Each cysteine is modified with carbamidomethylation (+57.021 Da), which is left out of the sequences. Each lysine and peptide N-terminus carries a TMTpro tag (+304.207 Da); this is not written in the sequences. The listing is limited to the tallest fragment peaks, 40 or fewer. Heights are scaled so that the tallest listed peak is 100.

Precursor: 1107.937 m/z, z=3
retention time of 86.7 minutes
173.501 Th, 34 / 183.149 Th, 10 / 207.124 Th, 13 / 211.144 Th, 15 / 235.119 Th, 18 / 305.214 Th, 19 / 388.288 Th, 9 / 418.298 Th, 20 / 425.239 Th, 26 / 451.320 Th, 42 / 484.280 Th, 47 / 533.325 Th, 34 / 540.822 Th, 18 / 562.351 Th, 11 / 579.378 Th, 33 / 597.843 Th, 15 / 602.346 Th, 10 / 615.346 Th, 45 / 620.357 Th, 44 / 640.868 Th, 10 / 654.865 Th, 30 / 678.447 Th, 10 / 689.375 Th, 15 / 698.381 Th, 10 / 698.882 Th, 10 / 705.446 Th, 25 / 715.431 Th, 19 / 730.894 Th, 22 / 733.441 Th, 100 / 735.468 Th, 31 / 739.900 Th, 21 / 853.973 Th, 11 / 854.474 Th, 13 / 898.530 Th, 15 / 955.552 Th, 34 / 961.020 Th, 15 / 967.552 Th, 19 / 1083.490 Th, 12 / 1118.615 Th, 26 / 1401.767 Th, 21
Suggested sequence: IDSIPHLNNSTPLVDPSVYGYGVQK [firm]
Mods: only the fixed ones
Monoisotopic mass: 3320.7902 Da
Explained intensity: 86%
Bonds covered: 18 of 24
Source protein: Far upstream element binding protein 3 (Fubp3, G3V829)
Protein positions: 33-57
Species: Rattus norvegicus
Neutral mass: 3320.789 Da
Order not fixed by the main ion series: P5-H6, T11-L13, V14-D15, P16-V18
Identified fragments: 451.32 y1 +K, 579.38 y2 +Q, 678.45 y3 +V, 735.47 y4 +G, 898.53 y5 +Y, 955.55 y6 +G, 1118.62 y7 +Y, 1401.77 y10 +PSV, 418.30 b1 +I, 533.33 b2 +D, 620.36 b3 +S, 733.44 b4 +I, 967.55 b6 +PH, 484.28 b6++, 540.82 b7++ +L, 597.84 b8++ +N, 654.87 b9++ +N, 698.38 b10++ +S, 853.97 b13++ +TPL, 961.02 b15++ +VD, 562.35 y2-NH3, 602.35 b3-H2O, 715.43 b4-H2O, 689.38 b10-H2O++, 739.90 b11-H2O++, 705.45 a4, 183.15 IP-CO internal, 207.12 PH-CO internal, 211.14 IP internal, 235.12 PH internal, 425.24 PLVD internal, 305.21 cleaved tag, 698.88 b10++ isotope, 854.47 b13++ isotope

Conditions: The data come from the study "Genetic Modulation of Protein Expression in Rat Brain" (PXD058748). Sample source (organism): Rattus norvegicus. Conditions of this sample: material: whole brain. Digestion of the proteins employed trypsin. Fragmentation by HCD; spectra measured on Orbitrap Fusion.